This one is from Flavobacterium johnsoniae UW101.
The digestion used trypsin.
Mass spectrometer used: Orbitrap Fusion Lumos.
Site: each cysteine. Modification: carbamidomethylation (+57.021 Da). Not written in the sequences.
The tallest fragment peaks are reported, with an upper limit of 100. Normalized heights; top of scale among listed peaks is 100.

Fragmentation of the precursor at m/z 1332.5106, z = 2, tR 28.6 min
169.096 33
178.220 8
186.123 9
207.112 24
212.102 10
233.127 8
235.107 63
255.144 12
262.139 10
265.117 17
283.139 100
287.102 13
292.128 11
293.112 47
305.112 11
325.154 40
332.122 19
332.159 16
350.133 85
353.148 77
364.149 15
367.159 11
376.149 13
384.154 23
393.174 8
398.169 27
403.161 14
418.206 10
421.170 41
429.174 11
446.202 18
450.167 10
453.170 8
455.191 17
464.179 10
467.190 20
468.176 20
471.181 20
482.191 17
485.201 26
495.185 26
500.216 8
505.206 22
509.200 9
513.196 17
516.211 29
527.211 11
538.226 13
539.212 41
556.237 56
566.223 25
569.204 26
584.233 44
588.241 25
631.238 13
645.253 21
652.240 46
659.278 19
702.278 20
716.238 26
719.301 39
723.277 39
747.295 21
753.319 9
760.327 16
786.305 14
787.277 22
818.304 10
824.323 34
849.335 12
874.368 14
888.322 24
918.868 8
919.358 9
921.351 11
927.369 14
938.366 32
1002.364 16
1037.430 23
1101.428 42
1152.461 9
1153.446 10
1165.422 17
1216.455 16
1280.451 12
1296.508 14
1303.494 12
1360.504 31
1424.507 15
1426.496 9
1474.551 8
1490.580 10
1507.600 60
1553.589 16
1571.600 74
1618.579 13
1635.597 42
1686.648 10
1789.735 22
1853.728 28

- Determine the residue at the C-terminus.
  Lysine, K.

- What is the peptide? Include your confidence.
  YAYEGYPANPNGSDYNTAM[Oxidation]M[Oxidation]CDK
Probability: 0.99

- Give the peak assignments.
  1571.600 y14-CH4SO, 235.107 b2, 556.237 a5, 652.240 y5-CH4SO, 584.233 b5, 1635.597 y14, 1101.428 y9-CH4SO, 723.277 y6-CH4SO, 719.301 a6, 824.323 y7-CH4SO, 938.366 y8-CH4SO, 1360.504 y12-CH4SO, 1853.728 y17-CH4SO, 398.169 b3, 716.238 y5, 569.204 y4, 566.223 b5-H2O, 888.322 y7, 207.112 a2, 505.206 y4-CH4SO, 787.277 y6, 747.295 b6, 1165.422 y9, 1216.455 y10-CH4SO, 1002.364 y8, 1424.507 y12, 786.305 y14-CH4SO^2, 1618.579 y14-NH3, 1303.494 y11-CH4SO, 1280.451 y10, 527.211 b4, 262.139 y2, 818.304 y14^2, 509.200 b4-H2O, 1474.551 y13-CH4SO

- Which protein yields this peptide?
  Phosphoribosylformylglycinamidine synthase (purL, A5FAQ1), residues 1147 to 1169.

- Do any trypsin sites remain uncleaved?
  The peptide contains none.

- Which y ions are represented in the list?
  y2, y4, y5, y6, y7, y8, y9, y10, y12 and y14.

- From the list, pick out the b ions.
  b2, b3, b4, b5 and b6.